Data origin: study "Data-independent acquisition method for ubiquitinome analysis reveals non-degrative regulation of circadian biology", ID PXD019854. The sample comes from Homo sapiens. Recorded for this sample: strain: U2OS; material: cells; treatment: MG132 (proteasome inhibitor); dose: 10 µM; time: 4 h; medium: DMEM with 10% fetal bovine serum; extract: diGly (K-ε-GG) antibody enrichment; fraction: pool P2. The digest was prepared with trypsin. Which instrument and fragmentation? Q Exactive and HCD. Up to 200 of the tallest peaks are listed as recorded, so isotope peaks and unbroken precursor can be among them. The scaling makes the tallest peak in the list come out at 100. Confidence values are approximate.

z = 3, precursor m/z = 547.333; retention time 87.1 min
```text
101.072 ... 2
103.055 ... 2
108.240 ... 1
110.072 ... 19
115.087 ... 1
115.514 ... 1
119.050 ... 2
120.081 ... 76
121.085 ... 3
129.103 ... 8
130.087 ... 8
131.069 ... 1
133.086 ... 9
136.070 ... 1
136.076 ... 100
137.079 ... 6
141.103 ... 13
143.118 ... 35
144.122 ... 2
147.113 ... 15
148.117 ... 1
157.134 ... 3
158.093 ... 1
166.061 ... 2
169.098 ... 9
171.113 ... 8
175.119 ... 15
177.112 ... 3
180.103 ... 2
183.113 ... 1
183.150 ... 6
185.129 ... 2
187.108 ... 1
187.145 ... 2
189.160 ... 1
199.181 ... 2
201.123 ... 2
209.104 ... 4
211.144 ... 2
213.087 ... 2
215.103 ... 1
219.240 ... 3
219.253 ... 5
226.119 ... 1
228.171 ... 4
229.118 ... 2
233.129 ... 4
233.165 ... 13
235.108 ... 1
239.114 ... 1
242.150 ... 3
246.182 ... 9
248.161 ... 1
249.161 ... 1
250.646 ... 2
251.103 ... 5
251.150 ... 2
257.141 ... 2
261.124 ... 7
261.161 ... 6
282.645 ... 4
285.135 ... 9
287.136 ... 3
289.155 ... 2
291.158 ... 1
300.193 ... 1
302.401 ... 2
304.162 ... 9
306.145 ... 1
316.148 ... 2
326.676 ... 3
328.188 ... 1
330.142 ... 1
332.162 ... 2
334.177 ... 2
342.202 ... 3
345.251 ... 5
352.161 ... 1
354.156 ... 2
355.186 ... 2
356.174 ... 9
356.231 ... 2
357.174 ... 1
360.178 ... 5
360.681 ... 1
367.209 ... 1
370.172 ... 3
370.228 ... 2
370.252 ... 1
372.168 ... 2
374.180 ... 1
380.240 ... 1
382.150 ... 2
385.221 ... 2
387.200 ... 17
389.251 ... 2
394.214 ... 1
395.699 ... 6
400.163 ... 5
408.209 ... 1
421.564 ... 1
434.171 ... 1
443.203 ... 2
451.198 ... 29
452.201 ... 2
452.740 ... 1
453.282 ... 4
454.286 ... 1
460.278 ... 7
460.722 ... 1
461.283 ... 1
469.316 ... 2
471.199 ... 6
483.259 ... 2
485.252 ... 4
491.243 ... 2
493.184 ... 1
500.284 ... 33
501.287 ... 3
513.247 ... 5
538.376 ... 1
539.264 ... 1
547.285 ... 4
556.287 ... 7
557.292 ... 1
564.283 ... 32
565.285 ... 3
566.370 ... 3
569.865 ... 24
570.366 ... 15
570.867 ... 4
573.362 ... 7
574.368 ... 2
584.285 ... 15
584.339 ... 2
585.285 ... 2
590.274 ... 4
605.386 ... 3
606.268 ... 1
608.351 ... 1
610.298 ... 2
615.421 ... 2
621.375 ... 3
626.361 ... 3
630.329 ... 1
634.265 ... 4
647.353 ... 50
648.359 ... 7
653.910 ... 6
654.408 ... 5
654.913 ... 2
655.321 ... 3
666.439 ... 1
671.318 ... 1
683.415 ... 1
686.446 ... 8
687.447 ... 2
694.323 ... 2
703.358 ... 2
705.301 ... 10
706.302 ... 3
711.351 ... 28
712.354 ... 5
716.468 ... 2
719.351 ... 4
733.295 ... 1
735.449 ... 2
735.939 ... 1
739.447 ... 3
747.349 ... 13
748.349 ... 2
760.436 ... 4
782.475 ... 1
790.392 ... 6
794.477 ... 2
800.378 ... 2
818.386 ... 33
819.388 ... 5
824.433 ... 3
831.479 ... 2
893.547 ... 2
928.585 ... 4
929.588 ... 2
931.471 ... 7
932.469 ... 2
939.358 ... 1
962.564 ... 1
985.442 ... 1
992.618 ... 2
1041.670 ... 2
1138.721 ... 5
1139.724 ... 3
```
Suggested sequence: GLYPAPLK(gg)IIDVVK, probability 99%
Molecular formula: C78H130N18O20 | Theoretical neutral mass: 1638.9709 Da | Matched intensity: 31% | Bond coverage: 12 of 13 | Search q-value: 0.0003 | Source protein: Trifunctional enzyme subunit alpha, mitochondrial (HADHA, P40939) | Position in protein: 296-309 | Species: Homo sapiens | Measured neutral mass: 1638.977 Da | Stretches of unproven order: G1-L2
Ions assigned:
* 129.103 = y1-H2O
* 130.087 = y1-NH3
* 136.076 = imm Y
* 137.079 = imm Y iso1
* 143.118 = a2
* 144.122 = a2 iso1
* 147.113 = y1
* 148.117 = y1 iso1
* 171.113 = b2
* 228.171 = y2-H2O
* 246.182 = y2
* 328.188 = internal-IDV
* 332.162 = internal-YPA
* 334.177 = b3
* 342.202 = internal-IID
* 345.251 = y3
* 453.282 = internal-PLK(gg)
* 454.286 = internal-PLK(gg) iso1
* 460.278 = y4
* 461.283 = y4 iso1
* 469.316 = internal-LK(gg)I
* 566.370 = internal-PLK(gg)I
* 569.865 = y9(2+)
* 570.366 = y9(2+) iso1
* 570.867 = y9(2+) iso2
* 573.362 = y5
* 574.368 = y5 iso1
* 584.339 = internal-K(gg)IID
* 605.386 = y10(2+)
* 621.375 = internal-PAPLK(gg)
* 653.910 = y11(2+)
* 654.408 = y11(2+) iso1
* 654.913 = y11(2+) iso2
* 686.446 = y6
* 687.447 = y6 iso1
* 735.449 = y12(2+)
* 794.477 = internal-PLK(gg)IID
* 928.585 = y7
* 929.588 = y7 iso1
* 1041.670 = y8
* 1138.721 = y9
* 1139.724 = y9 iso1
Further peaks fit a co-eluting peptide: LDFHAYAIFLM(ox)ER, 3+, precursor 547.94. Ions: y1 175.119, b2 229.118, y2 304.162, y3 451.198, b4 513.247, y4 564.283, b5 584.285, y5 711.351, b6 747.349, b7 818.386, y6 824.433, b8 931.471